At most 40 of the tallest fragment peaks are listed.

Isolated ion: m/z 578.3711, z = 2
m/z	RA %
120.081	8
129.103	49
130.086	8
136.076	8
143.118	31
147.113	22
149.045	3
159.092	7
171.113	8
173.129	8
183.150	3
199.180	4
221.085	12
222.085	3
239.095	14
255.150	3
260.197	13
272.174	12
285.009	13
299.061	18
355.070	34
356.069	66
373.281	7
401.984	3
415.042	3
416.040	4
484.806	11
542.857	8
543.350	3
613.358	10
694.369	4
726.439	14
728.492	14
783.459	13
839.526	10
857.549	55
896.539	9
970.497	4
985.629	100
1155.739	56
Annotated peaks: 129.103 is y1-18, 130.086 is y1-17, 143.118 is a2, 147.113 is y1, 171.113 is b2, 260.197 is y2, 373.281 is y3, 484.806 is y8-17^2+, 542.857 is y9^2+, 728.492 is y6, 783.459 is b7, 839.526 is y7-18, 896.539 is b8, 985.629 is y8, 1155.739 is parent
Candidate: AVKEELLLLK, probability 99%
Mods: none; Elemental formula: C54H98N12O15; Bonds covered: 6 of 9; Residues the ladder does not order: K3-E4, E5-L7

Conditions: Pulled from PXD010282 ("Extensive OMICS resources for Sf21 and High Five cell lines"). Organisms in this study: Spodoptera frugiperda and Trichoplusia ni. Sample conditions: strain: High Five; material: cells; extract: tryptic peptides, high pH reversed-phase prefractionated; method: MaxQuant Andromeda peak list, HCD FTMS. Digested with trypsin. Where isotope peaks gave a fragment's charge, it was converted to its singly charged m/z.